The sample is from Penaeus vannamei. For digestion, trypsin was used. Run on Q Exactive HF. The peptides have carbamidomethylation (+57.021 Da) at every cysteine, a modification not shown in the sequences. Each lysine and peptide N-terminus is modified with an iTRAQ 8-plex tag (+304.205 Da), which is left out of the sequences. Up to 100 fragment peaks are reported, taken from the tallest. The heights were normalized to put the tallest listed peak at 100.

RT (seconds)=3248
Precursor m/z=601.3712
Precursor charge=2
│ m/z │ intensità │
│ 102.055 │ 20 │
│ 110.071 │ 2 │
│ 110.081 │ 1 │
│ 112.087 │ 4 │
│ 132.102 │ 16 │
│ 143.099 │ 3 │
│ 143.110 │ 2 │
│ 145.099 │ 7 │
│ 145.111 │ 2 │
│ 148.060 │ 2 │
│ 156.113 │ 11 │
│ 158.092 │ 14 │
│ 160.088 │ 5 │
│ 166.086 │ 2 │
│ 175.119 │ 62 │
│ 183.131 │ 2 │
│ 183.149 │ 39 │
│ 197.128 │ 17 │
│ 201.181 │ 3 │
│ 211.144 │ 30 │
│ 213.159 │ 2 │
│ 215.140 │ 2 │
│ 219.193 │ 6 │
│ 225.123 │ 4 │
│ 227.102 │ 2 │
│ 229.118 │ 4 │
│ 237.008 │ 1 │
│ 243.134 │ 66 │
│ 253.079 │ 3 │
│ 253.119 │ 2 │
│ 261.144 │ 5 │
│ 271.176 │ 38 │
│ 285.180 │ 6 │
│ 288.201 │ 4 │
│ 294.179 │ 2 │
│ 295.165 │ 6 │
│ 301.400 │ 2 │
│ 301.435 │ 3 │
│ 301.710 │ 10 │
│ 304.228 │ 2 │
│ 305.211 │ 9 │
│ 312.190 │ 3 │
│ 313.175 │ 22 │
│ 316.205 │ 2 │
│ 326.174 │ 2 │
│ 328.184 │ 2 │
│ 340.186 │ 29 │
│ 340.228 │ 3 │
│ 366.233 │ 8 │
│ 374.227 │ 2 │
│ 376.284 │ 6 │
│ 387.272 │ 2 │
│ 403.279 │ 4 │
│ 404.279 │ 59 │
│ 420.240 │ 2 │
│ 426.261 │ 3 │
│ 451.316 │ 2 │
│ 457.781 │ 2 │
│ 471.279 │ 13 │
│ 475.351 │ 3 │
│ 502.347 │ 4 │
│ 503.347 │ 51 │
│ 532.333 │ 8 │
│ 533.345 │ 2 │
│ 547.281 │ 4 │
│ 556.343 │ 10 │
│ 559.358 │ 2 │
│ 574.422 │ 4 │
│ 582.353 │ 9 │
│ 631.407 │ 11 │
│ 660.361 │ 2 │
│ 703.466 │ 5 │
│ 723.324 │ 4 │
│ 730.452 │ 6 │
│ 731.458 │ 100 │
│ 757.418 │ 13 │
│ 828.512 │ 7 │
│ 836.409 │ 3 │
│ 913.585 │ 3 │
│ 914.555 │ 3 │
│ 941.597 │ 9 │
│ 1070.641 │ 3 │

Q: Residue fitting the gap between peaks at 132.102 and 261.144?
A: The observed gap, 129.042, agrees with the residue mass of glutamate (E), 129.043.

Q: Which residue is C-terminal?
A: That is leucine or isoleucine (L/I).

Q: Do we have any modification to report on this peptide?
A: Modifications to report: none.

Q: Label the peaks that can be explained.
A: b4 at 731.458 | y2-H2O at 243.134 | b1 at 404.279 | b2 at 503.347 | internal PL-CO at 183.149 | internal PL at 211.144 | internal EPL at 340.186 | imm(E) at 102.055 | y1 at 132.102 | y4 at 471.279 | b6 at 941.597 | cleaved tag at 305.211 | b5 at 828.512 | a1 at 376.284 | y2 at 261.144 | a4 at 703.466 | internal VE at 229.118 | a3 at 574.422 | b7 at 1070.641 | a2 at 475.351 | internal EP at 227.102 | y3 at 374.227 | internal VVE at 328.184

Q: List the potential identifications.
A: VVVEPLEL, probability 99%